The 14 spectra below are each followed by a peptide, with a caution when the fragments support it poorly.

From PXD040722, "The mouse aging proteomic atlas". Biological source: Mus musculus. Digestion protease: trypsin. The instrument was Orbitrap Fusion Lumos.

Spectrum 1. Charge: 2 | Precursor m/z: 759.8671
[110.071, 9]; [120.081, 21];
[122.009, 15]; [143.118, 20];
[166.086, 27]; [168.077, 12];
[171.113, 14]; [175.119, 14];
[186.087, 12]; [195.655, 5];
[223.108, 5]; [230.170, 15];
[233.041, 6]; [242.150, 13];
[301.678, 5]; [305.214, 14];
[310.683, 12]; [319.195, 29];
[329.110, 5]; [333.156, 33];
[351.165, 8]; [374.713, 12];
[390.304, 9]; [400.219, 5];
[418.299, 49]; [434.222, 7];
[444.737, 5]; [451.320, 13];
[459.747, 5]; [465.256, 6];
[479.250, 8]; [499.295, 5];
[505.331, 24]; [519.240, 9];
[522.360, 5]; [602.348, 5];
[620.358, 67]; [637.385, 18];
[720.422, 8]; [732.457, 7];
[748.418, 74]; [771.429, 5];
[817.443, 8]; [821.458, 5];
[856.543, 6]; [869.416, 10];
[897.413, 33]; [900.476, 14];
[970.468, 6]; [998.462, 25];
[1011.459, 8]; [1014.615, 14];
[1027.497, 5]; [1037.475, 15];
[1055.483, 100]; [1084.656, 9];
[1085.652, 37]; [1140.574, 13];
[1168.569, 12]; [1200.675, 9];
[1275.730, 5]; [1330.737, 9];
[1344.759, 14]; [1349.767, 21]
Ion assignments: 1055.483 b7+, 748.418 b4+, 620.358 b3+, 418.299 b1+, 897.413 b5+, 333.156 y3-H2O+, 166.086 y1+, 998.462 b6+, 505.331 b2+, 120.081 Imm-F, 143.118 int GL-CO, 1037.475 b7-H2O+, 171.113 int GL, 305.214 tag ion, 242.150 int LQ, 1140.574 a8+, 186.087 int QG, 1168.569 b8+, 869.416 a5+, 390.304 a1+, 720.422 a4+, 351.165 y3+, 970.468 a6+, 602.348 b3-H2O+, 400.219 int TGLQ, 223.108 y2+
Possible peptides:
1. [+304.2071]-LSDQC[+45.9877]TGLQGF (strong, 90%)
From protein: Tubulin alpha-4A chain (Tuba4a, P68368)

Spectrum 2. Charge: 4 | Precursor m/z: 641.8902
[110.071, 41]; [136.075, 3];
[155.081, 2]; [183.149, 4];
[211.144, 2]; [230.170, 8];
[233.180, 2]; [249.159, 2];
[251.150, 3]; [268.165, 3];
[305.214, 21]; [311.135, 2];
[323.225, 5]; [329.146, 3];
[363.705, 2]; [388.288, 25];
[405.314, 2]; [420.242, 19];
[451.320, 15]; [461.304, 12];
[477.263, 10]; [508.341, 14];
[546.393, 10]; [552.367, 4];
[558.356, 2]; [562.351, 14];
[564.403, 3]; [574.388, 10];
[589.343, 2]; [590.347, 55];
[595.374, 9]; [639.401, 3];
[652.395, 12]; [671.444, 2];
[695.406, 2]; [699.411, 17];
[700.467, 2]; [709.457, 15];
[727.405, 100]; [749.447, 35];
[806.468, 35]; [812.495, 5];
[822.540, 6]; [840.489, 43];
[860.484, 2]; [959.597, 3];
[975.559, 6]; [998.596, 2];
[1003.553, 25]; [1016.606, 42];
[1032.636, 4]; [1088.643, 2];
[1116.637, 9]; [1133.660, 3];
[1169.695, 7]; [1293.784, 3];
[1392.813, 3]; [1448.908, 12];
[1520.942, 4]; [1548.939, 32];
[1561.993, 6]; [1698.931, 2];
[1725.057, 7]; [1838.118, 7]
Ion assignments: 727.405 b4+, 590.347 b3+, 840.489 b5+, 1016.606 y8+, 110.071 Imm-H, 749.447 y5+, 806.468 y6+, 1548.939 b8+, 1003.553 b6+, 305.214 tag ion, 420.242 b1+, 699.411 a4+, 451.320 y1+, 709.457 int YLK(+304.21), 562.351 a3+, 508.341 y2+, 652.395 y4+, 1448.908 y9+, 546.393 int LK(+304.21), 477.263 b2+, 1116.637 b7+, 595.374 y3+, 1725.057 y11+, 975.559 a6+, 822.540 int LYLK(+304.21), 1561.993 y10+, 812.495 a5+, 183.149 int PL-CO, 1520.942 a8+, 136.075 Imm-Y, 251.150 int IH, 268.165 int PLG, 1088.643 a7+, 998.596 y8-H2O+, 211.144 int PL, 155.081 int GP, 700.467 int K(+304.21)PLG
Possible peptides:
1. (+304.21)-N(+0.98)GIHLYLK(+304.21)PLGPGSGK(+304.21) (very strong, 99%)
Formula: C100[13C]21H197N23[15N]6O30 | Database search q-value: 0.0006 | From protein: Cytochrome P450 4B1 (Cyp4b1, Q64462) | Stretches of unproven order: P9-L10

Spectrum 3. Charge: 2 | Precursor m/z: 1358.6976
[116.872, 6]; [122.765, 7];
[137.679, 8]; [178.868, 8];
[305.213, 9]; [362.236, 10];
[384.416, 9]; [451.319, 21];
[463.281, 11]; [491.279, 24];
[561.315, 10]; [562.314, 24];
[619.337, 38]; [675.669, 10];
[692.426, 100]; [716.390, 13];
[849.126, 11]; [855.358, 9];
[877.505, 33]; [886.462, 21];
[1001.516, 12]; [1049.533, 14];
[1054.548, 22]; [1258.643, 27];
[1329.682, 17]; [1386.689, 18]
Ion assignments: 692.426 y4+, 619.337 b4+, 877.505 y6+, 1258.643 b11+, 562.314 b3+, 491.279 b2+, 1054.548 b9+, 451.319 y1+, 886.462 b7+, 1386.689 b13+, 1329.682 b12+, 1049.533 y20++, 716.390 b5+, 463.281 a2+, 362.236 b1+, 305.213 tag ion
Possible peptides:
1. (+304.21)-GEAGPP(+15.99)GPAGFAGPP(+15.99)GADGQP(+15.99)GAK(+304.21) (moderate, 70%)

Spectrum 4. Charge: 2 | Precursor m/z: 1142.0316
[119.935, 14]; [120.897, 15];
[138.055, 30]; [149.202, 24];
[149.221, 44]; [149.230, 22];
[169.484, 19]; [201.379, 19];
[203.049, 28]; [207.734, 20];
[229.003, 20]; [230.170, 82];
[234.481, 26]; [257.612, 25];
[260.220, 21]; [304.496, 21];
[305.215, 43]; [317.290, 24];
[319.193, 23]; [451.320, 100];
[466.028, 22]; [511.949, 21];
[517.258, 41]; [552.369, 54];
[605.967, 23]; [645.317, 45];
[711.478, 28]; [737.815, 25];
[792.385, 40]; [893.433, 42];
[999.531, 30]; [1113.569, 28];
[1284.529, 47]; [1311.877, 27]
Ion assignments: 451.320 y1+, 552.369 y2+, 1284.529 b8+, 645.317 b3+, 305.215 tag ion, 893.433 b5+, 517.258 b2+, 792.385 b4+, 999.531 y6+, 1113.569 y7+
Possible peptides:
1. [+304.2071]-D[-18.0106]DQFTC[+45.9877]QNGQC[+45.9877]ITK[+304.2071] (very weak, 20%)
2. [+304.2071]-DD[-18.0106]QFTC[+45.9877]QNGQC[+45.9877]ITK[+304.2071] (very weak, 20%)
These differ only in where the modification sits.

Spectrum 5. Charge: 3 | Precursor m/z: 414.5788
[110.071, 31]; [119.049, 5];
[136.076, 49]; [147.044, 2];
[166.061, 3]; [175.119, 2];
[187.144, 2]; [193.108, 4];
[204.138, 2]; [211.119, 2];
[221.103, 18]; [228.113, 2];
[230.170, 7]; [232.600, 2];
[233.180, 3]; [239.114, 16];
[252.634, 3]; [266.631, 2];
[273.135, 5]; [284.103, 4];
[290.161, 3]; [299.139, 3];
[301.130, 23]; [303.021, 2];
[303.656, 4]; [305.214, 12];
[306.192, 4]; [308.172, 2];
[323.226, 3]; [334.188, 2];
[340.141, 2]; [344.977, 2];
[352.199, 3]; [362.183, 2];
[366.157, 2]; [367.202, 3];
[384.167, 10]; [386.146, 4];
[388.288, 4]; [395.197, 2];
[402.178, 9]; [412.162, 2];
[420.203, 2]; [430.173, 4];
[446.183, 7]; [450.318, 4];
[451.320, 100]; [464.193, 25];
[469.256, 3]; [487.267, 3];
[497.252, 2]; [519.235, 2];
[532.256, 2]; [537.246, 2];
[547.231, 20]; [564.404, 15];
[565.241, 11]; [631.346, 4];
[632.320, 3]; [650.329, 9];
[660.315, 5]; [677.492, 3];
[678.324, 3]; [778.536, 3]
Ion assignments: 451.320 y1+, 136.076 Imm-Y, 110.071 Imm-H, 464.193 b3+, 301.130 int YH, 547.231 b4-H2O+, 221.103 int HT-H2O, 239.114 int HT, 564.404 y2+, 305.214 tag ion, 565.241 b4+, 384.167 int YHT-H2O, 402.178 int YHT, 650.329 a5+, 446.183 b3-H2O+, 273.135 int YH-CO, 660.315 b5-H2O+, 778.536 y4+, 299.139 a2+, 352.199 int HTL, 677.492 y3+, 678.324 b5+, 537.246 a4+, 334.188 int HTL-H2O, 211.119 int HT-CO, 232.600 b3++
Possible peptides:
1. YYHTLIK(+304.21) (moderate, 80%)
2. YHYTLIK(+304.21) (very weak, 10%)
These differ by one swap of neighbours.

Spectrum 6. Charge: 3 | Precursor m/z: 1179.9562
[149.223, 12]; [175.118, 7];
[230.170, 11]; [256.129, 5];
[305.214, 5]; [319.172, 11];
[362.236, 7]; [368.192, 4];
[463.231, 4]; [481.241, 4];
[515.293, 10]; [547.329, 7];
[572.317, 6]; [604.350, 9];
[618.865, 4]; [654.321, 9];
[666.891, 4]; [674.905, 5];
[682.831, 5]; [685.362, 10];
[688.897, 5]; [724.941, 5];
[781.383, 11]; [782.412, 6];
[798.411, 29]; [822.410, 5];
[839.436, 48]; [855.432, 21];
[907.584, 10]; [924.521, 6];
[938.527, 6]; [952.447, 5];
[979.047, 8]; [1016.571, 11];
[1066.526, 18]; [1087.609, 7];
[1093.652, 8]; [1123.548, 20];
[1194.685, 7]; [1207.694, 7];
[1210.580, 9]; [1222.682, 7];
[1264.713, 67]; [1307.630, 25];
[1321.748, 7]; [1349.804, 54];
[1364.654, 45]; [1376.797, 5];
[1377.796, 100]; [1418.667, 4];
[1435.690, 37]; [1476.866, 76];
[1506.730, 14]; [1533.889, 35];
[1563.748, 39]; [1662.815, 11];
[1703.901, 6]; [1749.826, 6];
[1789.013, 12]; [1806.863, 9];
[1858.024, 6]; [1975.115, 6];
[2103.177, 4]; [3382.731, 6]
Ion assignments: 1377.796 b8+, 1476.866 b9+, 1264.713 b7+, 1349.804 a8+, 1364.654 y15+, 1563.748 y18+, 1435.690 y16+, 1533.889 b10+, 798.411 y8+, 1307.630 y14+, 855.432 y9+, 1123.548 y12+, 1066.526 y11+, 1506.730 y17+, 1789.013 b13+, 319.172 y3+, 1662.815 y19+, 781.383 y8-NH3+, 1016.571 b16++, 907.584 b3+, 515.293 y5+, 685.362 y7+, 654.321 y14++, 604.350 b6++, 1210.580 y13+, 1806.863 y21+, 979.047 b15-H2O++, 1093.652 b5+, 1207.694 b6+, 362.236 b1+, 547.329 b5++, 1087.609 b18++, 175.118 y1+, 1858.024 b14-H2O+, 938.527 b14++, 1975.115 b15+, 572.317 y6+, 305.214 tag ion, 952.447 y10-NH3+, 682.831 y15++, 256.129 int GPT, 2103.177 b17+, 1418.667 y16-NH3+
Possible peptides:
1. (+304.21)-GP(+15.99)K(+304.21)GENGIVGPTGSVGAAGPSGPNGP(+15.99)P(+15.99)GPVGSR (moderate, 75%)

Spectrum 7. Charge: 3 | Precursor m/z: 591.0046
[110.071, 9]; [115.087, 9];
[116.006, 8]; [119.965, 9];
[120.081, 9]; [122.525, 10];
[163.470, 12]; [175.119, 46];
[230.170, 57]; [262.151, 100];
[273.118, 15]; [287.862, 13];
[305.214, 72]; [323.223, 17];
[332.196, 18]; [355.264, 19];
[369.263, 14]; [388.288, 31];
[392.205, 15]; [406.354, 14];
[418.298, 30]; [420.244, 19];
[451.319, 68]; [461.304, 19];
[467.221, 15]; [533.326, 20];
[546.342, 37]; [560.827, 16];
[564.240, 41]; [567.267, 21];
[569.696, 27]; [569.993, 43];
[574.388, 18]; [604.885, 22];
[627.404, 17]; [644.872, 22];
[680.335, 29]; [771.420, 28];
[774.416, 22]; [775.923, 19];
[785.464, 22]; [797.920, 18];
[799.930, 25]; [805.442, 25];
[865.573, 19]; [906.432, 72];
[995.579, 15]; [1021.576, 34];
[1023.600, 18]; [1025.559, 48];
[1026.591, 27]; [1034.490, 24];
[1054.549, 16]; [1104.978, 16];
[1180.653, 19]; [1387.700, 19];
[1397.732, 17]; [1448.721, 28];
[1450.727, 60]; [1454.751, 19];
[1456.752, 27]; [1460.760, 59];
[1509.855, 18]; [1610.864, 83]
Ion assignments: 262.151 y2+, 906.432 y7+, 305.214 tag ion, 175.119 y1+, 564.240 y4-NH3+, 546.342 b4++, 680.335 y5+, 1034.490 y8+, 865.573 b2+, 1509.855 b7+, 369.263 b1++
Possible peptides:
1. (+304.21)-K(+304.21)QPEVW(+3.99)ESR (strong, 85%)
Formula: C66[13C]14H129N17[15N]4O23 | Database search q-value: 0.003 | Stretches of unproven order: P3-E4, V5-E7

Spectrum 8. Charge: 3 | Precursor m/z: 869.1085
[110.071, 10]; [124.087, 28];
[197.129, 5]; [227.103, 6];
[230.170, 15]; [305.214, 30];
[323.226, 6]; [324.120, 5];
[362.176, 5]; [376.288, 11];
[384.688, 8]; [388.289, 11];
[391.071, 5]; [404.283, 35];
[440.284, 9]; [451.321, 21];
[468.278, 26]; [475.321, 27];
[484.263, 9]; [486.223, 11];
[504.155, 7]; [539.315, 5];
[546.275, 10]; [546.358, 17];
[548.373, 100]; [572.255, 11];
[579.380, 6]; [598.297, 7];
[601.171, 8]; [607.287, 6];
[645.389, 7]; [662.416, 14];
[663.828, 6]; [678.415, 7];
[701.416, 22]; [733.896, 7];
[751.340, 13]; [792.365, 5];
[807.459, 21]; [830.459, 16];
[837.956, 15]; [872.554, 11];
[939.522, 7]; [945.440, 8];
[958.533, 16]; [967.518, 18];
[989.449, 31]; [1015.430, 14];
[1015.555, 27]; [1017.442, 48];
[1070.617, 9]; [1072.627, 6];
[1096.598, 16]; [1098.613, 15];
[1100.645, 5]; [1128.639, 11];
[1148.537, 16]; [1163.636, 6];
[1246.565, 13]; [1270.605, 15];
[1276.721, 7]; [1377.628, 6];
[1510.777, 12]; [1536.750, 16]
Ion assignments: none
Possible peptides: unknown

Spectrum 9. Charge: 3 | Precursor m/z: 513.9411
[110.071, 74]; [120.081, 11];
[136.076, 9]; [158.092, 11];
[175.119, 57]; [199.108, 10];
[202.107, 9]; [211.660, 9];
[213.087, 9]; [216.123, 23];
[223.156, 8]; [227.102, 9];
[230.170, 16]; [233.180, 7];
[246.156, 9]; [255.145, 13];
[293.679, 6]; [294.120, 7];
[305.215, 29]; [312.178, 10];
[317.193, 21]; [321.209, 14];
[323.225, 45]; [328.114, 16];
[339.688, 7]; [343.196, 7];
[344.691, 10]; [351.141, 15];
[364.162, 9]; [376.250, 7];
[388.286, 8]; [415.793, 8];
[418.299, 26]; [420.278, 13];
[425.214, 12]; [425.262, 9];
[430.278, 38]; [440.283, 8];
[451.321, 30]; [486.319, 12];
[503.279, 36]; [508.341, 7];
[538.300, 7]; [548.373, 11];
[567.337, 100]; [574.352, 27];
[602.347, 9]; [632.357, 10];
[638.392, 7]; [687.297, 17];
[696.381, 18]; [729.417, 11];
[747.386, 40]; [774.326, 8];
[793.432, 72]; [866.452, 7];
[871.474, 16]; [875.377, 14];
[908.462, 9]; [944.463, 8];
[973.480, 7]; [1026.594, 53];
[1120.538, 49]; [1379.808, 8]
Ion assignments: none
Possible peptides: not identified

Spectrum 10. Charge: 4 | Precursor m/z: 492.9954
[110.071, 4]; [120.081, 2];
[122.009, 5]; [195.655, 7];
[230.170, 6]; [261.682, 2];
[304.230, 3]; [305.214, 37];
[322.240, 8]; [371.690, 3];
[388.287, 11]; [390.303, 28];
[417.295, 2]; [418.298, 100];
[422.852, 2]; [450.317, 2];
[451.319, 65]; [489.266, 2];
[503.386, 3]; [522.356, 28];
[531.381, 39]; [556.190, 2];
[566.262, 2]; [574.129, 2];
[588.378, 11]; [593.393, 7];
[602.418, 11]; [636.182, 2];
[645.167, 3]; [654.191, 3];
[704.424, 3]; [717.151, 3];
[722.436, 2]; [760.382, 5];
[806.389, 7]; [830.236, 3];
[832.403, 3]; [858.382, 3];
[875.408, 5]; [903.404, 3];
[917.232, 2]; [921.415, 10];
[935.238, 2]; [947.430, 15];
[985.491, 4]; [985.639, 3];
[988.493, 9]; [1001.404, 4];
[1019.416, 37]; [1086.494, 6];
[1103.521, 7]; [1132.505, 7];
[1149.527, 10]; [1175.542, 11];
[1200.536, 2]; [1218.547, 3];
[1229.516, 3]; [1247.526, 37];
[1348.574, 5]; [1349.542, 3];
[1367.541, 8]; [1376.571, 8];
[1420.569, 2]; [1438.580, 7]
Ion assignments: 418.298 b1+, 451.319 y1+, 531.381 b2+, 1247.526 b8+, 305.214 tag ion, 390.303 a1+, 522.356 y2+, 602.418 b3+, 988.493 y6+, 1376.571 b9+, 1367.541 y9+, 593.393 y3+, 1103.521 y7+, 1438.580 y10+, 1086.494 y7-NH3+, 1348.574 a9+, 875.408 y5+, 704.424 y4-H2O+, 503.386 a2+, 1229.516 b8-H2O+, 1218.547 y8+, 858.382 y5-NH3+, 1349.542 y9-H2O+, 1200.536 y8-H2O+, 1420.569 y10-H2O+, 261.682 y2++, 722.436 y4+
Possible peptides:
1. (+304.21)-ILAC(+45.99)DDLDEAAK(+304.21) + a calcium ion in place of two protons (+37.947 Da) (site open) (weak, 40%)

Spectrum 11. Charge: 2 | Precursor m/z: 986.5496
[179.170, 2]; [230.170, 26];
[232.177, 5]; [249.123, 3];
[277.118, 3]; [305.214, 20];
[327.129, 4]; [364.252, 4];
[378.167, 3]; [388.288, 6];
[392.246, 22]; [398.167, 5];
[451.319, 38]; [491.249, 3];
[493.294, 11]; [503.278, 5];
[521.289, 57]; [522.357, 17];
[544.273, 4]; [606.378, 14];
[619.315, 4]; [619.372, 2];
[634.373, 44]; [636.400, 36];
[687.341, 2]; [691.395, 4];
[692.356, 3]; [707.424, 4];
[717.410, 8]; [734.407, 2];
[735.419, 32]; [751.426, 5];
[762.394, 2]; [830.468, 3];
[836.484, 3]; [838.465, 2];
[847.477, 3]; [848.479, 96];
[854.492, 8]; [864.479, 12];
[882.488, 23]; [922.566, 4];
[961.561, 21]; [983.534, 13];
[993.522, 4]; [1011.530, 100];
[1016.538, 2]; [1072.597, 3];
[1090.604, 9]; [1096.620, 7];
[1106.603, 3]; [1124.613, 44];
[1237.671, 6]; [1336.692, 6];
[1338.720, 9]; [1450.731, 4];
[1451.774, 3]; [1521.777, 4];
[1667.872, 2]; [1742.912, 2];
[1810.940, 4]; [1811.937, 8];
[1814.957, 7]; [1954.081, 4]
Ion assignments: 1011.530 b6+, 848.479 y5+, 521.289 b2+, 1124.613 b7+, 634.373 b3+, 451.319 y1+, 636.400 y3+, 735.419 b4+, 882.488 b5+, 392.246 b1+, 961.561 y6+, 305.214 tag ion, 522.357 y2+, 606.378 a3+, 983.534 a6+, 864.479 b5-H2O+, 493.294 a2+, 1338.720 y9+, 1090.604 y7+, 717.410 b4-H2O+, 854.492 a5+, 1096.620 a7+, 1336.692 b9+, 1237.671 y8+, 751.426 y4+, 398.167 int PDNA, 503.278 b2-H2O+, 364.252 a1+, 327.129 int PDN, 993.522 b6-H2O+, 1450.731 b10+, 707.424 a4+, 1521.777 b11+, 378.167 int TFE, 830.468 y5-H2O+, 277.118 int FE, 1106.603 b7-H2O+, 249.123 int TF, 1072.597 y7-H2O+, 491.249 int EITF, 619.372 y3-NH3+
Possible peptides:
1. (+304.21)-SEITFELPDNAK(+304.21) (very strong, 99%)
Formula: C76[13C]14H144N16[15N]4O28 | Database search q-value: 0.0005 | From protein: Transmembrane emp24 domain-containing protein 7 (Tmed7, D3YZZ5) | Stretches of unproven order: none

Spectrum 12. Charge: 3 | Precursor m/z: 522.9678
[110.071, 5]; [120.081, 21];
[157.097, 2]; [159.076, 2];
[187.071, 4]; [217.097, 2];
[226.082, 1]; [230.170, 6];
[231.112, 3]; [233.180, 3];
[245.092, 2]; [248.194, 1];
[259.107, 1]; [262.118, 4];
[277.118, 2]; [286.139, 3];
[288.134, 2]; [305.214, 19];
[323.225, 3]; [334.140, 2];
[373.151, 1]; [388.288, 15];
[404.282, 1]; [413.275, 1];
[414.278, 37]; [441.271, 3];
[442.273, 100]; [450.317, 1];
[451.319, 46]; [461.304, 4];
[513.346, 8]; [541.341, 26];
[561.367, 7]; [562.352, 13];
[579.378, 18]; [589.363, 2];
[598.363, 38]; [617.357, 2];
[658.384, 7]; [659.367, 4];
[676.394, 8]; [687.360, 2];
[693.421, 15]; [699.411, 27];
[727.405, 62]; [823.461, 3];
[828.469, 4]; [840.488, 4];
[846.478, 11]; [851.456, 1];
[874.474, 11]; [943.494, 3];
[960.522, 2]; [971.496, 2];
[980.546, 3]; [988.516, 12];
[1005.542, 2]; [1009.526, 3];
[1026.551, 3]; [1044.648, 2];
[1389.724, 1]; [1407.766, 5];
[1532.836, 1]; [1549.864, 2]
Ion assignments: 442.273 b1+, 727.405 b4+, 451.319 y1+, 598.363 b3+, 414.278 a1+, 699.411 a4+, 541.341 b2+, 120.081 Imm-F, 305.214 tag ion, 579.378 y2+, 693.421 y3+, 562.352 y2-NH3+, 988.516 b6+, 874.474 b5+, 846.478 a5+, 513.346 a2+, 676.394 y3-NH3+, 561.367 y2-H2O+, 110.071 Imm-H, 840.488 y4+, 187.071 int GE, 262.118 int FN, 823.461 y4-NH3+, 286.139 int VGE, 1026.551 y6+, 1009.526 y6-NH3+, 157.097 int VG, 960.522 a6+, 971.496 b6-NH3+, 334.140 int GEF, 277.118 int EF, 159.076 int GE-CO, 259.107 int EF-H2O
Possible peptides:
1. (+304.21)-HVGEFNQK(+304.21) (very strong, 99%)
Formula: C58[13C]14H113N15[15N]4O19 | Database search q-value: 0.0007 | From protein: Solute carrier family 12 member 1 (Slc12a1, P55014) | Stretches of unproven order: none

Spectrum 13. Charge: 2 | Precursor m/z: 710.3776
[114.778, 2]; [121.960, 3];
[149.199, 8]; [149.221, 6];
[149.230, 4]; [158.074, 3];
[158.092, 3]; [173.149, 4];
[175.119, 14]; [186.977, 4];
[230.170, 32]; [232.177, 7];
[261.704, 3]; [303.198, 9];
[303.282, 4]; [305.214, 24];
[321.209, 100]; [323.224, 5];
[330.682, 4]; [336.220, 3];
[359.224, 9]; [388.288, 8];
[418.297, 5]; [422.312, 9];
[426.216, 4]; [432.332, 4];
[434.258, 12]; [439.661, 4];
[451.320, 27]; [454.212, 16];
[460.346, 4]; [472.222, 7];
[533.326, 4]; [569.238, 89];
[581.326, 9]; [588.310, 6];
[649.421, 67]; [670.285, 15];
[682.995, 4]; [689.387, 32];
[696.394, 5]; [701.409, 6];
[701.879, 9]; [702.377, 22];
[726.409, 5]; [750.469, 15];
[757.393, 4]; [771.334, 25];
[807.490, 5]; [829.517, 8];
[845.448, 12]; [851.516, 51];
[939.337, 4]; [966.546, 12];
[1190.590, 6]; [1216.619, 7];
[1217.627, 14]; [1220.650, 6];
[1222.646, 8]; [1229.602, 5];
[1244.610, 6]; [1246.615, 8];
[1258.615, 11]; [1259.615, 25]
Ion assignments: 569.238 b2+, 649.421 y3+, 851.516 y5+, 451.320 y1+, 771.334 b4+, 305.214 tag ion, 454.212 b1+, 750.469 y4+, 670.285 b3+, 966.546 y6+, 426.216 a1+
Possible peptides:
1. [+304.2071]-C[+45.9877]N[+0.9840]TTPTK[+304.2071] (moderate, 65%)

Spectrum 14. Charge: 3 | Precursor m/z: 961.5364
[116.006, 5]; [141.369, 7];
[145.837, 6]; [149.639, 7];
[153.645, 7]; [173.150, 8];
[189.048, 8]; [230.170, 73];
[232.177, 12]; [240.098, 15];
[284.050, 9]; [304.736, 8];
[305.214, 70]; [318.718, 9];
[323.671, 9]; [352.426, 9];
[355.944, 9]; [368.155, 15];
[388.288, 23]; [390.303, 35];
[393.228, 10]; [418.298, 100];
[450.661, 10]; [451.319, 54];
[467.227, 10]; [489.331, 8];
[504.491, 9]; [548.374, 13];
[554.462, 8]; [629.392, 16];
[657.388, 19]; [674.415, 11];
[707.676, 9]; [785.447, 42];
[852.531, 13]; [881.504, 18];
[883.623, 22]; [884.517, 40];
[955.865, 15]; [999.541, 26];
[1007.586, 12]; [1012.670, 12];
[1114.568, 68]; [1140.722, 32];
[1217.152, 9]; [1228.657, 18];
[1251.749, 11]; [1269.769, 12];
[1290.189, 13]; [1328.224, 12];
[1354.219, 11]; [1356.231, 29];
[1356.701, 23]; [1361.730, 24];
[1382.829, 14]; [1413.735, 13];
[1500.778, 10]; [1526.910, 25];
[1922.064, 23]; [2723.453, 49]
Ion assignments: 418.298 b1+, 305.214 tag ion, 1114.568 b7+, 451.319 y1+, 785.447 b4+, 884.517 b5+, 390.303 a1+, 1140.722 y4+, 999.541 b6+, 1526.910 y8+, 1356.701 b9+, 883.623 y2+, 657.388 b3+, 629.392 a3+, 955.865 parent-NH3+++, 240.098 int E(-18.01)Q, 368.155 int E(-18.01)QQ, 1382.829 y6+, 1413.735 b10+, 1012.670 y3+, 1269.769 y5+, 1251.749 y5-H2O+, 467.227 int E(-18.01)QQV
Possible peptides:
1. (+304.21)-LE(-18.01)QQVDDLEGSLEQEK(+304.21)K(+304.21) (strong, 90%)
Formula: C107[13C]21H211N25[15N]6O42 | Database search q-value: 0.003 | Stretches of unproven order: E2-Q3, L8-E9